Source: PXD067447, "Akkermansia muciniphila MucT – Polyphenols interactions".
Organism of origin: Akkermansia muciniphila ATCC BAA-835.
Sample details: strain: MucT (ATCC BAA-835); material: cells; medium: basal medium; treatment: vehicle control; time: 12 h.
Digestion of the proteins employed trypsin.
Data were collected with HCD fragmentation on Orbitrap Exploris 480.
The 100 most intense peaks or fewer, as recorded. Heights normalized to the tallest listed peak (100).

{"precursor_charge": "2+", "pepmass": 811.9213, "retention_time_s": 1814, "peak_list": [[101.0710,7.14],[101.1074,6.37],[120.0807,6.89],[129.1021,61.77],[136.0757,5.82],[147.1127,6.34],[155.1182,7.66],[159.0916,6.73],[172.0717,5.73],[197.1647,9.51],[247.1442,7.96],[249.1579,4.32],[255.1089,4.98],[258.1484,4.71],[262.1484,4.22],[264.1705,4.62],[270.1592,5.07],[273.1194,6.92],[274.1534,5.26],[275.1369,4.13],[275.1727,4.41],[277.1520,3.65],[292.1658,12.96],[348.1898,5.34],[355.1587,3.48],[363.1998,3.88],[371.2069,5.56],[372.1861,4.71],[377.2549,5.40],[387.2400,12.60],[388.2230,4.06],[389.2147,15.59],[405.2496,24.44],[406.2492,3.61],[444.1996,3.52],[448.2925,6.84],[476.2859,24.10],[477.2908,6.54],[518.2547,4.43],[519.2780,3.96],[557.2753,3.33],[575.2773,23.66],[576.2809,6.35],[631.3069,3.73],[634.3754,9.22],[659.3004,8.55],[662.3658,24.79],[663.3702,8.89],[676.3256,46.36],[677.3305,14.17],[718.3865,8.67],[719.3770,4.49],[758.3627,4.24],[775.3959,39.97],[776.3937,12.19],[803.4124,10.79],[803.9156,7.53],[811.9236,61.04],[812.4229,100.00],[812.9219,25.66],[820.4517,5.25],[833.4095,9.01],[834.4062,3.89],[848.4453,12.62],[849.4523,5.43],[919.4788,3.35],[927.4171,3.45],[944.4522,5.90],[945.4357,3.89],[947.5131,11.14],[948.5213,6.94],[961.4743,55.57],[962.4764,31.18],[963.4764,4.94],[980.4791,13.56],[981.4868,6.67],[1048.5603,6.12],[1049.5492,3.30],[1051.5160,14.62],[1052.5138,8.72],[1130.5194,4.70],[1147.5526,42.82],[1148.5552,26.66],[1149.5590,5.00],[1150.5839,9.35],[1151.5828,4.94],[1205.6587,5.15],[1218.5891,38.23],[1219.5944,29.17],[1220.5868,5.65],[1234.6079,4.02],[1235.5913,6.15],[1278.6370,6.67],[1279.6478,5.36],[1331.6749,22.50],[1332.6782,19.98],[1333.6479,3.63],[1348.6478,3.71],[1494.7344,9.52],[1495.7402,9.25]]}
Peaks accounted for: y1 at 147.1127 | y2 at 275.1727 | y3 at 389.2147 | y4 at 518.2547 | y5 at 575.2773 | y6 at 676.3256 | y7 at 775.3959 | y8 at 961.4743 | y9 at 1147.5526 | y10 at 1218.5891 | y11 at 1331.6749 | y12 at 1494.7344 | b2 at 292.1658 | b3 at 405.2496 | b4 at 476.2859 | b5 at 662.3658 | b6 at 848.4453 | b7 at 947.5131 | b8 at 1048.5603 | y1-H2O at 129.1021 | y3-NH3 at 372.1861 | y6-NH3 at 659.3004 | y7-NH3 at 758.3627 | y8-NH3 at 944.4522 | y9-NH3 at 1130.5194 | b2-H2O at 274.1534 | b2-NH3 at 275.1369 | b3-H2O at 387.2400 | b3-NH3 at 388.2230 | a1 at 101.1074 | a2 at 264.1705 | a3 at 377.2549 | a4 at 448.2925 | a5 at 634.3754 | a6 at 820.4517 | p-NH3^2+ at 803.4124 | p^2+ at 811.9236 | int(YI-CO) at 249.1579 | int(YI) at 277.1520 | int(YIA) at 348.1898 | int(IAW) at 371.2069 | int(AWW) at 444.1996 | immonium Q at 101.0710 | immonium Y at 136.0757 | immonium W at 159.0916 | b3 M+1 at 406.2492 | b4 M+1 at 477.2908 | y5 M+1 at 576.2809 | b5 M+1 at 663.3702 | y6 M+1 at 677.3305 | y7 M+1 at 776.3937 | p-NH3^2+ M+1 at 803.9156 | p^2+ M+1 at 812.4229 | p^2+ M+2 at 812.9219 | b6 M+1 at 849.4523 | b7 M+1 at 948.5213 | y8 M+1 at 962.4764 | y8 M+2 at 963.4764 | y9 M+1 at 1148.5552 | y9 M+2 at 1149.5590 | y10 M+1 at 1219.5944 | y11 M+1 at 1332.6782 | y12 M+1 at 1495.7402
Likeliest peptide: KYIAWWVTGENQK (prob. 0.99)
Modifications: none; Molecular formula: C77H111N19O20; Error: +1.7 ppm; Protein match: Verru_Chthon cassette protein A (Amuc_0172, B2ULX2); Species: Akkermansia muciniphila; Order taken from the database: none
Further peaks fit a co-eluting peptide: GNTFAQIKTEDKDGYNAIQVAFDAQKESR/4 at m/z 811.90, with b2 at 172.0717 | y2 at 262.1484 | b3 at 273.1194 | y6 at 718.3865 | y7 at 833.4095 | y8 at 980.4791 | y9 at 1051.5160 | y10 at 1150.5839 | y11 at 1278.6370